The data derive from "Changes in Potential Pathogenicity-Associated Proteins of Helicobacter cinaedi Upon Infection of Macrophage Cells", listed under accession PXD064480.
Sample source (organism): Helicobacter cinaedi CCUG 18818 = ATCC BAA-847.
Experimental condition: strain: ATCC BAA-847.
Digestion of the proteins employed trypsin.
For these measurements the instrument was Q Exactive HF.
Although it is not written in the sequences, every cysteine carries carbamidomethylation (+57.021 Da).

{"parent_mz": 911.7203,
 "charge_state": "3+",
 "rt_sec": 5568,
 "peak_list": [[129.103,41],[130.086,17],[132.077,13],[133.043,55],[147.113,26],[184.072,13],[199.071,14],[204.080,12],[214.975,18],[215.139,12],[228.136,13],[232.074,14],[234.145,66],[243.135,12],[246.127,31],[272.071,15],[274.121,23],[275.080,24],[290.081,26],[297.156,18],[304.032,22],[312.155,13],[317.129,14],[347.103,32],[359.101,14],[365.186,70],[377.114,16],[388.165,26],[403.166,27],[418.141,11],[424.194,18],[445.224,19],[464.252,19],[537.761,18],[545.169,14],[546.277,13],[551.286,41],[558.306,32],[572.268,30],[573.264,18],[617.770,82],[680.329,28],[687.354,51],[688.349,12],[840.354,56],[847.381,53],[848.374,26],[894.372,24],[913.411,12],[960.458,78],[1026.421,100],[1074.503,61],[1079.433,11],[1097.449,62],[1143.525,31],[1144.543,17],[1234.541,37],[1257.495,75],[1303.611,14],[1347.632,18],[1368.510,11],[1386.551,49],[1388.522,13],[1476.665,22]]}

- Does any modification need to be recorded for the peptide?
  No, nothing to report.

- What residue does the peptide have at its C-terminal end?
  It is lysine (K).

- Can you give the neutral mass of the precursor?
  2732.139 Da, obtained as 3 × (m/z − 1.00728).

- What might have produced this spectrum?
  KGMQLECINCLECADACESVMSK
Match confidence: very strong

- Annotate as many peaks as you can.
  y1 147.113
y2 234.145
y3 365.186
y4 464.252
y5 551.286
y6 680.329
y7 840.354
y9 1026.421
y10 1097.449
y11 1257.495
y12 1386.551
b4 445.224
b5 558.306
b6 687.354
b7 847.381
b7^2+ 424.194
b8 960.458
b9 1074.503
b9^2+ 537.761
b10 1234.541
b10^2+ 617.770
b11 1347.632
b12 1476.665
y1-H2O 129.103
y1-NH3 130.086
y8-NH3 894.372
y10-H2O 1079.433
y12-H2O 1368.510
internal CA-CO 204.080
internal LE-CO 215.139
internal IN 228.136
internal CA 232.074
internal LE 243.135
internal CI-CO 246.127
internal EC-H2O 272.071
internal CI 274.121
internal NC 275.080
internal EC 290.081
internal GMQ 317.129
internal CAD 347.103
internal CES-H2O 359.101
internal CES 377.114
internal CIN 388.165
internal LEC 403.166
internal CADA 418.141
immonium C(cam) 133.043

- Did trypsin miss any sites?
  Yes; the enzyme missed 1, after K1.